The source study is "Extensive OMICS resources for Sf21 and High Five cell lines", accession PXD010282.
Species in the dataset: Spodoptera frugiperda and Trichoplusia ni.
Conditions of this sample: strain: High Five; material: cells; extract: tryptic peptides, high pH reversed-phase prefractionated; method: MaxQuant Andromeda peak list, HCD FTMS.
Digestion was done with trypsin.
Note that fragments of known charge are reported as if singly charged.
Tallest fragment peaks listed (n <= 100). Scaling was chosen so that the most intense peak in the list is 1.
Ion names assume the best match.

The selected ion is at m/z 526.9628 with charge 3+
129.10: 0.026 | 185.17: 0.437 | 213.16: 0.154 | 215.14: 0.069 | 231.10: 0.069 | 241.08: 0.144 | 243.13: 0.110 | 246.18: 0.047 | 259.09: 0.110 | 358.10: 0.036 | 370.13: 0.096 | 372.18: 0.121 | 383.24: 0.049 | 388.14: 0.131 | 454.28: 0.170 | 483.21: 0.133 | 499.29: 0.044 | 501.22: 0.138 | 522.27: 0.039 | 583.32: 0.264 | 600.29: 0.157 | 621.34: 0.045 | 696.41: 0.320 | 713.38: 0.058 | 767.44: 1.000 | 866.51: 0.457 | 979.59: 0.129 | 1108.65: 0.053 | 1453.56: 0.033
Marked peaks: 246.18 = y2, 383.24 = y3, 454.28 = y4, 583.32 = y5, 696.41 = y6, 767.44 = y7, 866.51 = y8, 979.59 = y9, 1108.65 = y10, 213.16 = b2, 600.29 = b5, 713.38 = b6, 129.10 = y1-H2O, 185.17 = a2, 215.14 = int LE-CO, 231.10 = int EE-CO, 241.08 = int EE-H2O, 243.13 = int LE, 259.09 = int EE, 370.13 = int EEE-H2O, 372.18 = int LEE, 388.14 = int EEE, 501.22 = int LEEE
Peptide: VLEEELVALEAHVK (confidence 0.99)
Modifications: none
Elemental formula: C71H119N17O23
Calculated mass: 1577.8665 Da
Precursor mass error: +0.1 ppm
Matched intensity: 93%
Protein: Facilitated trehalose transporter Tret1-like (LOC113492049, A0A7E5VA25)
Protein positions: 215-228
Protein's organism: Trichoplusia ni